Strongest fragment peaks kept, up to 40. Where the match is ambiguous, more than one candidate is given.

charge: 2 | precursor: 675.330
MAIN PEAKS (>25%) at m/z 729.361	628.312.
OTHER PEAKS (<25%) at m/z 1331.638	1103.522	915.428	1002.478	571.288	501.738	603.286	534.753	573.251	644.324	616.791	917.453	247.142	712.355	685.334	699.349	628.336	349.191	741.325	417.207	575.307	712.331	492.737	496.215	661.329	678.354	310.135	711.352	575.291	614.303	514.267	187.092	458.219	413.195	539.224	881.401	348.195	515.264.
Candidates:
  VFTSWTGGGAAAS(-18.01)R, probability 0.80
  none of these, probability 0.20
Neutral mass: 1348.645 Da
Peak identities: [(514.267, "y6+"), (571.288, "y7+ +G"), (628.312, "y8+ +G"), (729.361, "y9+ +T"), (915.428, "y10+ +W"), (458.219, "y10++"), (1002.478, "y11+ +S"), (501.738, "y11++"), (1103.522, "y12+ +T"), (247.142, "b2+ +VF"), (348.195, "b3+ +T"), (711.352, "y9-H2O+"), (712.331, "y9-NH3+"), (492.737, "y11-H2O++"), (616.791, "y13-H2O++"), (417.207, "b4-H2O+"), (603.286, "b5-H2O+")]

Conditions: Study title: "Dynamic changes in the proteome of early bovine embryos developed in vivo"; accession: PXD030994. Sampled organism(s): Bos taurus. Conditions of this sample: strain: Holstein (donor dams); material: pooled embryos; setting: developed in vivo; time: blastocyst. The proteins were cleaved with trypsin. Instrument of acquisition: timsTOF Pro.